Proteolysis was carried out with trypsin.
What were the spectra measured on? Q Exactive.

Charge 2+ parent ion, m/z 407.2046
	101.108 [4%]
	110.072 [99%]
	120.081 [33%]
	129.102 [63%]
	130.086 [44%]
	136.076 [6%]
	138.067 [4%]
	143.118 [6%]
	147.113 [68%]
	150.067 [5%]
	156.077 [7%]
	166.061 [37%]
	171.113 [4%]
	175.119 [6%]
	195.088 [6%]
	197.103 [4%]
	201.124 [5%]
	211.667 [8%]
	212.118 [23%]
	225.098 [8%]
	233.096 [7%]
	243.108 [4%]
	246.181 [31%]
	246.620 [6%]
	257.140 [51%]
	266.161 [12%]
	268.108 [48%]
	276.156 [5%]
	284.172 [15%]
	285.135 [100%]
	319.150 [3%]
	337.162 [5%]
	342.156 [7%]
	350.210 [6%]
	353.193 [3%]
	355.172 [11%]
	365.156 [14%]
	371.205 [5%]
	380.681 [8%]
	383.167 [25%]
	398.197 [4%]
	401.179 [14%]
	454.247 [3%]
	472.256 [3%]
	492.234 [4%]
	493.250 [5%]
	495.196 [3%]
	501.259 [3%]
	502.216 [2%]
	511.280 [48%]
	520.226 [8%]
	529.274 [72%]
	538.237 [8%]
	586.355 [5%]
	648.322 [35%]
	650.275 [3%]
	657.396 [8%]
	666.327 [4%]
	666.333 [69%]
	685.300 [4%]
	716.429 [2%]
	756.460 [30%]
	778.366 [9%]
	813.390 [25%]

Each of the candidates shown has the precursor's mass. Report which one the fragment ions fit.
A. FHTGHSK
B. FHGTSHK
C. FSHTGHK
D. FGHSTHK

Option B. Series b and y, matched ions: 5 for A, 8 for B, 3 for C and 5 for D.

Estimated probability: 0.99
Peak identities: 101.108 [imm(K)]; 110.072 [imm(H)]; 120.081 [imm(F)]; 129.102 [y1-H2O]; 130.086 [y1-NH3]; 147.113 [y1]; 195.088 [internal-HG]; 197.103 [internal-SH-CO]; 225.098 [internal-SH]; 257.140 [a2]; 266.161 [y2-H2O]; 284.172 [y2]; 285.135 [b2]; 342.156 [b3]; 353.193 [y3-H2O]; 371.205 [y3]; 383.167 [internal-HGTS]; 398.197 [parent-H2O++]; 472.256 [y4]; 529.274 [y5]; 648.322 [y6-H2O]; 666.333 [y6]